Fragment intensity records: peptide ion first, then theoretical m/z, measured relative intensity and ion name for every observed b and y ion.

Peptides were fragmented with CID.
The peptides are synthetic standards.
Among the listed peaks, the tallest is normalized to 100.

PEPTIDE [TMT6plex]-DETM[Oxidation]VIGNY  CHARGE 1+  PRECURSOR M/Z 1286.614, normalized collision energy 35
474.240 12 b2
575.287 23 b3
722.323 32 b4
821.391 63 b5
934.475 100 b6
942.424 1 y8
991.497 25 b7
1105.540 58 b8

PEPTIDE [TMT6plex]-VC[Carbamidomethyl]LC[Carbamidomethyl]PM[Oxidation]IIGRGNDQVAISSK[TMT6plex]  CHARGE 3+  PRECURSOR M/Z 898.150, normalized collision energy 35
550.340 29 y3
734.461 29 y5
762.384 14 b4
866.431 100 b13 2+
961.588 71 y7
1182.605 14 y19 2+

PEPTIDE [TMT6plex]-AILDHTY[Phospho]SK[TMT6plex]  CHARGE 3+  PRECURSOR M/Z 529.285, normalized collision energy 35
188.642 1 y1 2+
301.207 8 b1
376.276 28 y1
390.234 47 b5 2+
404.196 74 y4 2+
414.291 16 b2
440.758 36 b6 2+
463.308 100 y2
472.726 56 y5 2+
562.273 18 b7 2+
586.781 5 y7 2+
605.789 9 b8 2+
642.402 91 b4
643.323 35 y8 2+
706.337 75 y3
779.461 46 b5
807.385 33 y4

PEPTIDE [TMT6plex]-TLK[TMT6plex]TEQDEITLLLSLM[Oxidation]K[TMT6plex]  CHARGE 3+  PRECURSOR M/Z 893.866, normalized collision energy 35
376.276 16 y1
418.759 1 y5 2+
516.329 4 b5 2+
523.311 28 y2
580.358 3 b6 2+
636.395 21 y3
637.871 34 b7 2+
638.909 9 y9 2+
702.393 18 b8 2+
703.431 6 y10 2+
723.427 57 y4
758.935 28 b9 2+
801.560 3 b3
809.459 47 b10 2+
836.511 35 y5
866.001 50 b11 2+
922.543 100 b12 2+
940.018 1 y14 2+
949.595 16 y6
979.085 99 b13 2+
1022.601 21 b14 2+
1031.650 2 b5
1062.679 7 y7
1079.143 5 b15 2+
1118.647 2 y15 2+
1152.661 11 b16 2+
1163.727 9 y8
1175.189 2 y16 2+
1274.736 1 b7
1276.811 3 y9
1405.854 5 y10
1516.862 3 b9
1617.910 1 b10
1730.994 1 b11
1844.078 1 b12

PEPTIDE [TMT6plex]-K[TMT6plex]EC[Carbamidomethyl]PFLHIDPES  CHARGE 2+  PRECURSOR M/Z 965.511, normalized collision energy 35
560.256 2 y5
587.428 2 b1
617.357 8 b6 2+
672.300 8 y11 2+
685.886 24 b7 2+
697.315 4 y6
716.471 2 b2
742.428 12 b8 2+
799.942 100 b9 2+
810.399 1 y7
848.468 1 b10 2+
876.501 2 b3
912.990 10 b11 2+
1120.623 3 b5
1233.707 9 b6
1370.766 1 b7
1598.876 1 b9

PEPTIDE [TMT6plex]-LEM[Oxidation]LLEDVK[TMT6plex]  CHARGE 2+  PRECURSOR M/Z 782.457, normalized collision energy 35
343.254 10 b1
376.276 19 y1
472.297 23 b2
473.295 3 y6 2+
475.344 100 y2
590.371 21 y3
619.332 6 b3
719.414 16 y4
732.416 8 b4
832.498 16 y5
845.500 10 b5
945.582 11 y6
974.543 12 b6
1089.570 62 b7
1092.617 8 y7
1188.638 10 b8
1221.660 6 y8

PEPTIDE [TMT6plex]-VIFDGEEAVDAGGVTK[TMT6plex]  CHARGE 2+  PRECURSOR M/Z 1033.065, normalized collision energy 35
329.239 11 b1
376.276 13 y1
442.323 15 b2
477.323 14 y2
576.392 4 y3
588.327 1 y10 2+
589.391 11 b3
633.413 8 y4
690.435 19 y5
704.418 100 b4
738.873 1 y13 2+
761.472 90 y6
876.499 33 y7
890.482 14 b6
975.567 15 y8
1019.525 14 b7
1046.604 15 y9
1090.562 21 b8
1175.647 11 y10
1189.630 17 b9
1304.657 61 b10
1361.711 78 y12
1375.694 9 b11
1432.716 4 b12
1476.738 7 y13
1489.737 3 b13
1588.806 5 b14
1623.806 13 y14
1689.853 3 b15
1736.890 11 y15

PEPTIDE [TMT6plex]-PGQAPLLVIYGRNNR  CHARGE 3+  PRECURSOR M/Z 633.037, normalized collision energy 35
280.157 2 y4 2+
289.162 2 y2
308.667 2 y5 2+
327.223 1 b1
384.244 6 b2
390.199 6 y6 2+
403.205 8 y3
446.741 9 y7 2+
496.275 10 y8 2+
512.303 15 b3
552.817 4 y9 2+
559.306 7 y4
583.340 63 b4
609.359 16 y10 2+
616.327 17 y5
657.886 8 y11 2+
680.393 4 b5
693.404 22 y12 2+
747.953 22 b12 2+
757.434 18 y13 2+
779.391 12 y6
785.944 24 y14 2+
793.477 64 b6
804.975 16 b13 2+
861.996 100 b14 2+
892.475 8 y7
906.561 43 b7
991.543 4 y8
1005.629 26 b8
1118.714 7 b9
1281.777 1 b10

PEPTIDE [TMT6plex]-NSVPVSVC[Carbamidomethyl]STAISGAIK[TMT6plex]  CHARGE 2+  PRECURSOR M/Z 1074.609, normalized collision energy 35
344.213 9 b1
376.276 14 y1
431.245 31 b2
489.360 9 y2
530.314 54 b3
560.397 3 y3
617.418 11 y4
618.845 3 y10 2+
627.366 4 b4
704.450 31 y5
726.435 14 b5
809.955 2 y14 2+
813.467 11 b6
817.534 14 y6
888.572 12 y7
912.535 11 b7
989.619 7 y8
1076.651 2 y9
1159.598 3 b9
1236.682 30 y10
1260.646 4 b10
1331.683 9 b11
1335.750 9 y11
1422.782 24 y12
1444.767 14 b12
1521.851 2 y13
1531.799 5 b13
1588.820 2 b14
1618.904 100 y14
1659.857 5 b15
1717.972 3 y15
1772.941 8 b16
1805.004 3 y16

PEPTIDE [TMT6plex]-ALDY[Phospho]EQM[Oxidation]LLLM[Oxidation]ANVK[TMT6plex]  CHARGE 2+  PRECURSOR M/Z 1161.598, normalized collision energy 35
376.276 50 y1
414.291 19 b2
475.344 17 y2
517.318 1 y7 2+
529.318 100 b3
589.387 36 y3
647.377 2 y9 2+
660.424 60 y4
711.406 2 y10 2+
772.348 18 b4
775.928 5 y11 2+
807.460 55 y5
897.443 2 y12 2+
901.391 45 b5
920.544 67 y6
954.956 4 y13 2+
1011.498 4 y14 2+
1029.449 42 b6
1033.628 55 y7
1146.712 23 y8
1176.485 18 b7
1289.569 46 b8
1293.747 21 y9
1402.653 79 b9
1421.806 16 y10
1515.737 70 b10
1550.848 9 y11
1662.772 20 b11
1733.809 11 b12
1793.878 35 y12
1847.852 10 b13
1908.905 9 y13
1946.921 28 b14

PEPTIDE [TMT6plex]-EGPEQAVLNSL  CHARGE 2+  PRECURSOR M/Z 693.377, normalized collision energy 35
333.177 15 y3
416.234 12 b2
446.261 30 y4
545.329 9 y5
616.366 6 y6
642.330 9 b4
770.388 9 b5
841.425 24 b6
940.494 100 b7
1053.578 55 b8
1167.621 9 b9

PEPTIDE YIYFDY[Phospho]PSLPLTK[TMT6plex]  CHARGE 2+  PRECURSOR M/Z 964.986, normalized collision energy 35
376.276 13 y1
440.218 3 b3
444.292 1 y6 2+
477.323 5 y2
492.818 1 y7 2+
587.286 5 b4
590.407 3 y3
614.333 2 y8 2+
671.846 2 y9 2+
687.460 100 y4
702.313 6 b5
745.381 17 y10 2+
800.544 5 y5
826.912 40 y11 2+
883.454 2 y12 2+
887.576 9 y6
945.343 41 b6
984.629 75 y7
1129.428 3 b8
1227.659 11 y8
1242.512 35 b9
1342.686 11 y9
1452.649 1 b11
1489.754 4 y10
1553.696 3 b12